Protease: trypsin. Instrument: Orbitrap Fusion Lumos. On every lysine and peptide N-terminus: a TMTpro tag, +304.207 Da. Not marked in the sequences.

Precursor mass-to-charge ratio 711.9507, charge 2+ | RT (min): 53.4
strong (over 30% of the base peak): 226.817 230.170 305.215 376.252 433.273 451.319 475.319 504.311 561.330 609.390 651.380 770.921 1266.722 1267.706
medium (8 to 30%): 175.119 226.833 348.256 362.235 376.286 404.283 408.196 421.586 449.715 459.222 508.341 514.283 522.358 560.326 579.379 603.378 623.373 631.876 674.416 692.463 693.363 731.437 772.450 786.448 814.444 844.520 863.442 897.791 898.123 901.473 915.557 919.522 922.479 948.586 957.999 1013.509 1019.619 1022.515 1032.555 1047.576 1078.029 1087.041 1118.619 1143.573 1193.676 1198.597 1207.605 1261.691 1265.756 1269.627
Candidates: {"VAQQLAGK": 0.99}
Chemical formula: C51[13C]14H113N13[15N]4O17
Theoretical neutral mass: 1421.8851 Da
Mass error: +1.2 ppm
Backbone bonds with an ion: 7 of 7
Neutral mass: 1421.887 Da
Order not fixed by the main ion series: none
Annotation:
305.215,cleaved tag
376.286,a1
404.283,b1
451.319,y1
475.319,b2
508.341,y2
579.379,y3
603.378,b3
692.463,y4
731.437,b4
844.520,b5
915.557,b6
948.586,y6
1019.619,y7